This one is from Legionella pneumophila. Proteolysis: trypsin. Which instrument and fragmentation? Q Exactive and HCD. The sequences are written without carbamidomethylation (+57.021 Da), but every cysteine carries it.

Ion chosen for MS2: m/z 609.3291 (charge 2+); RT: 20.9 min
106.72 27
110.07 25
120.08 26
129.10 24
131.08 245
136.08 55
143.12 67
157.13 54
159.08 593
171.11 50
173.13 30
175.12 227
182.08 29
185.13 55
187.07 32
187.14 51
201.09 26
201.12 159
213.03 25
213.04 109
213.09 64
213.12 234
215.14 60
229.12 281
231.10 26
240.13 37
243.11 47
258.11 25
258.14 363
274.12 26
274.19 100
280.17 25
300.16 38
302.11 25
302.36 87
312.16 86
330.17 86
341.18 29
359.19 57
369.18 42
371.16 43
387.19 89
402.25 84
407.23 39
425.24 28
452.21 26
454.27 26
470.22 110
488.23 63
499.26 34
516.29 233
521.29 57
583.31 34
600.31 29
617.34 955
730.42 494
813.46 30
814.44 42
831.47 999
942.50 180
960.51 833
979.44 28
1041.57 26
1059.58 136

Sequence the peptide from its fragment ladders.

Converting the precursor at m/z 609.3291 (2+) to neutral mass gives 1216.644 Da.

Take water plus a proton (19.018) as the start and read the y series from the C-terminus:
y1 175.12: +156.10 = R
y2 274.19: +99.07 = V
y3 402.25: +128.06 = Q
y4 516.29: +114.04 = N
y5 617.34: +101.05 = T
y6 730.42: +113.08 = L/I
y7 831.47: +101.05 = T
y8 960.51: +129.04 = E
y9 1059.58: +99.07 = V
From the final y ion to the full peptide (MH+): 158.07 = possibly A + S, or G + T (order not shown)

In the b series, reading runs from the N-terminus and begins at a proton (1.007):
b2 159.08: +158.07 = possibly A + S, or G + T (order not shown)
b3 258.14: +99.06 = V
b4 387.19: +129.05 = E
b5 488.23: +101.04 = T

What the steps support is [gap 158.07]VETLTNQVR; they leave the rest open. Read L as L or I.

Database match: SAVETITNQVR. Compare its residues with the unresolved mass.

158.07 = SA (calculated 158.069)
The whole peptide comes to 1216.641 Da, against 1216.644 measured.

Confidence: 0.99
Assigned peaks:
131.08  a2
143.12  int AV-CO
159.08  b2
171.11  int AV
175.12  y1
187.14  int TI-CO
201.12  int VE-CO
213.09  int ET-H2O
215.14  int TI
229.12  int VE
231.10  int ET
240.13  b3-H2O
243.11  int NQ
258.14  b3
274.19  y2
300.16  int AVE
312.16  int VET-H2O
330.17  int VET
359.19  a4
369.18  b4-H2O
387.19  b4
402.25  y3
407.23  y7-H2O²⁺
470.22  b5-H2O
488.23  b5
499.26  y4-NH3
516.29  y4
521.29  y9-H2O²⁺
583.31  b6-H2O
617.34  y5
730.42  y6
813.46  y7-H2O
814.44  y7-NH3
831.47  y7
942.50  y8-H2O
960.51  y8
1041.57  y9-H2O
1059.58  y9